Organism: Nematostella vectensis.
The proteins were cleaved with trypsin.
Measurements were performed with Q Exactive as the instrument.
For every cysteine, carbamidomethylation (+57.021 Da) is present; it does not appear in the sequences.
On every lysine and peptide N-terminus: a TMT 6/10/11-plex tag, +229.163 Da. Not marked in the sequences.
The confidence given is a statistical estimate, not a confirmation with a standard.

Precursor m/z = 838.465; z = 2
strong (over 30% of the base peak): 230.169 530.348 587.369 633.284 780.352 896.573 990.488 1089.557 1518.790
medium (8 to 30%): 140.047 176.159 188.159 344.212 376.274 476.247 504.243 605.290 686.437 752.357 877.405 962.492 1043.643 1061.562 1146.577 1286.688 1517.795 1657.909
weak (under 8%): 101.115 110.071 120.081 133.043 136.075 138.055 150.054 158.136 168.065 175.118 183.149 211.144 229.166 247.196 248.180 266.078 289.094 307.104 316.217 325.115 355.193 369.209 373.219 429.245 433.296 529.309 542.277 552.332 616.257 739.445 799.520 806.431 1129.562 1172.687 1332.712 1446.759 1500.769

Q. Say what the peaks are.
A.
y1 376.27
y2 433.30
y3 530.35
y4 587.37
y5 686.44
y6 799.52
y7 896.57
y8 1043.64
y9 1172.69
y10 1332.71
b1 344.21
b2 504.24
b3 633.28
b4 780.35
b5 877.41
b6 990.49
b7 1089.56
b8 1146.58
b3-17 616.26
a1 316.22
a2 476.25
a3 605.29
a4 752.36
a6 962.49
a7 1061.56
int. PL-28 183.15
int. PL 211.14
imm(F) 120.08
imm(C(cam)) 133.04
whole tag 230.17

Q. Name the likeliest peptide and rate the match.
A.
- NCEFPLVGPGK (prob. 99%)

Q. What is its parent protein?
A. Perl (perl, A0A0F6QLW1), residues 2436 to 2446 (other genes whose proteins hold it: 2).

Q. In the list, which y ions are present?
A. y1, y2, y3, y4, y5, y6, y7, y8, y9 and y10.

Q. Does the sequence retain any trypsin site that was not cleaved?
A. No.

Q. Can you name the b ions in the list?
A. b1, b2, b3, b4, b5, b6, b7 and b8.